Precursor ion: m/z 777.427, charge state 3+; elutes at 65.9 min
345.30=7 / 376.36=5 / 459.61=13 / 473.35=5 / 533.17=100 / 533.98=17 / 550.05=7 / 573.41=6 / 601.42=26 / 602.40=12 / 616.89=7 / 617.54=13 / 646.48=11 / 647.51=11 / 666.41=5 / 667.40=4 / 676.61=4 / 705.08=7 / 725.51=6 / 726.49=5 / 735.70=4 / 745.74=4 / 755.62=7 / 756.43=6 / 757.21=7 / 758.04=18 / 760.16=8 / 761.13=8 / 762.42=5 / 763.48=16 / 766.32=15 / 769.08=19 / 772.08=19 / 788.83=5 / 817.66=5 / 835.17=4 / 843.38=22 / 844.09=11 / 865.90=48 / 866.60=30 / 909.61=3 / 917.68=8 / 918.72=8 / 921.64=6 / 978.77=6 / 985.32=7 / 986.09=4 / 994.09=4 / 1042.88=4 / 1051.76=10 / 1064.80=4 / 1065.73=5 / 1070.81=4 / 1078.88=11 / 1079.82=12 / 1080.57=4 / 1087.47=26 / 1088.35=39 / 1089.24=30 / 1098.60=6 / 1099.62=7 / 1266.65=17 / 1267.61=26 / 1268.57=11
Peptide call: (tmt)-DQQPGPAGGGGDFPSK(tmt)K(tmt) [high, 99%]
Mods: a TMT 6/10/11-plex tag on the N-terminus, a TMT 6/10/11-plex tag on K16 and a TMT 6/10/11-plex tag on K17 | Share of listed intensity explained: 32% | Cleavages seen: 6 of 16 | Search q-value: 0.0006 | Protein match: Isoform 5 of Splicing factor 1 (SF1, Q15637-5) | Measured neutral mass: 2329.259 Da
Assigned peaks: 376.36 y_1, 917.68 y_4, 459.61 y_4^2, 1064.80 y_5, 533.17 y_5^2, 865.90 y_14^2, 345.30 b_1, 473.35 b_2, 601.42 b_3, 1266.65 b_12, 573.41 a_3, 602.40 b_3+i

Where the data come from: The biological material was derived from Homo sapiens. Digestion: trypsin. The instrument in this experiment was Orbitrap Fusion Lumos; ions were fragmented by CID. The fragment scans are low resolution (about ±0.5 m/z).